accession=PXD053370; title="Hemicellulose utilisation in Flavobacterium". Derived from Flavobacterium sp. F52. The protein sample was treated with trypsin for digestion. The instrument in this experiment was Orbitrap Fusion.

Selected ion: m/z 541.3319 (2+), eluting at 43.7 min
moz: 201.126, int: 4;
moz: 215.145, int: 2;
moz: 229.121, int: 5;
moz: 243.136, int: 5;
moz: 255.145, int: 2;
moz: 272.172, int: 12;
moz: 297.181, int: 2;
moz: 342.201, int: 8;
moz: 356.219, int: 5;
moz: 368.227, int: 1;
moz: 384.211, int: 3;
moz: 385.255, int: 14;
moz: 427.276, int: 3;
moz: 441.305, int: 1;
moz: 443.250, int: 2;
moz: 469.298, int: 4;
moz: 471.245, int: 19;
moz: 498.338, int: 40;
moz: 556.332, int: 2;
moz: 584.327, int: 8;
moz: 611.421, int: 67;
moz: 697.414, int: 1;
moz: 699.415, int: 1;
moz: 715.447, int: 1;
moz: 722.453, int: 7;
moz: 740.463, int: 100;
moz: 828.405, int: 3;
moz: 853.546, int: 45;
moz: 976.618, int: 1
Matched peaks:
272.172 → y2
385.255 → y3
498.338 → y4
611.421 → y5
740.463 → y6
853.546 → y7
427.276 → y7++
342.201 → b3
471.245 → b4
584.327 → b5
697.414 → b6
255.145 → y2-NH3
368.227 → y3-NH3
722.453 → y6-H2O
201.126 → a2
443.250 → a4
556.332 → a5
356.219 → internal-IIE
469.298 → internal-IIEI
Proposed peptide: DIIEILIPR
Posterior probability: 99%
Molecular formula: C50H88N12O14
Mass error: -4.7 ppm
Backbone bonds with an ion: 6 of 8
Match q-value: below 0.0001
Measured neutral mass: 1080.649 Da